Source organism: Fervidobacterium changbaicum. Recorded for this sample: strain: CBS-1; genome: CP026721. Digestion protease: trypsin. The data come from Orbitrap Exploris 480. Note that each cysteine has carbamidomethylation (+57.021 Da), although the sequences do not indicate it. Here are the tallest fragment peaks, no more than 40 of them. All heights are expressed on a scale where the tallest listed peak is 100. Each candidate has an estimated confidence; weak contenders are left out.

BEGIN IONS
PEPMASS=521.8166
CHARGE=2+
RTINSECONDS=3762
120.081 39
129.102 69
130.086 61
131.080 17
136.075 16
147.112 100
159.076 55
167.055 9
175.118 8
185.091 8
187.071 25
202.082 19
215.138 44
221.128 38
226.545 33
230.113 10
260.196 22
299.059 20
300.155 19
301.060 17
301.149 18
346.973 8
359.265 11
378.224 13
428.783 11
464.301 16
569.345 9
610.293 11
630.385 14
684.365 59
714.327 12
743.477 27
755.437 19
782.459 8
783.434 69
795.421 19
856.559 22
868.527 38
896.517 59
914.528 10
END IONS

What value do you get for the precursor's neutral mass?
It comes to 1041.619 Da, via (m/z − 1.00728) × 2.

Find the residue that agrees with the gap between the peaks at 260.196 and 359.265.
For a gap of 99.069, the match is valine (V), with residue mass 99.068.

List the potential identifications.
1. DALIRDVLK (very strong, 99%)

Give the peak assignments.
{"147.11": "y1", "783.43": "b7", "129.10": "y1-H2O", "130.09": "y1-NH3", "896.52": "b8", "684.37": "b6", "159.08": "a2", "868.53": "a8", "743.48": "y6", "187.07": "b2", "260.20": "y2", "856.56": "y7", "755.44": "a7", "300.16": "b3", "464.30": "y8++", "359.27": "y3", "428.78": "y7++"}

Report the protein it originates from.
ABC transporter substrate-binding protein (CBS1_09695, A0ABX5QTY2), residues 385 to 393.

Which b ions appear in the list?
b2, b3, b6, b7 and b8.

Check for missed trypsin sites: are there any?
Number missed: 1, directly after R5.

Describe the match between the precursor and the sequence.
The calculated m/z equals 521.8164; accordingly, the error equals +0.4 ppm.